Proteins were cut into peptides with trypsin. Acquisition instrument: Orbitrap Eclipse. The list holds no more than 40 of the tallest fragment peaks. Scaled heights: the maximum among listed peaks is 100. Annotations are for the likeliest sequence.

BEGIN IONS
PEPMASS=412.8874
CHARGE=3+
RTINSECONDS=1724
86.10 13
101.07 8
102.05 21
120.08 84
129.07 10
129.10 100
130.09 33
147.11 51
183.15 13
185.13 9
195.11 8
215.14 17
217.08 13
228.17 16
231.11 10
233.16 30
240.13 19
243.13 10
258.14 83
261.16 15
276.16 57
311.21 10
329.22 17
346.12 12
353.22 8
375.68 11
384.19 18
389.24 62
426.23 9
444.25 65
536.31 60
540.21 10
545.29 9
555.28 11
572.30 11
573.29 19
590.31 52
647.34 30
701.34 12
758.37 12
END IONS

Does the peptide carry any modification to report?
No, none to report.

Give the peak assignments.
86.10 is imm L/I | 101.07 is imm Q | 102.05 is imm E | 120.08 is imm F | 129.10 is y1-H2O | 130.09 is y1-NH3 | 147.11 is y1 | 215.14 is internal LE-CO | 217.08 is internal TD | 228.17 is b2 | 233.16 is internal FL-CO | 243.13 is internal LE | 258.14 is y2-H2O | 261.16 is internal FL | 276.16 is y2 | 311.21 is b3-H2O | 329.22 is b3 | 346.12 is internal TDE | 389.24 is y3 | 426.23 is b4-H2O | 444.25 is b4 | 536.31 is y4 | 545.29 is a5 | 555.28 is b5-H2O | 573.29 is b5 | 647.34 is y5-NH3 | 701.34 is b6

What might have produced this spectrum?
{"KVTDEQFLEK": 0.99}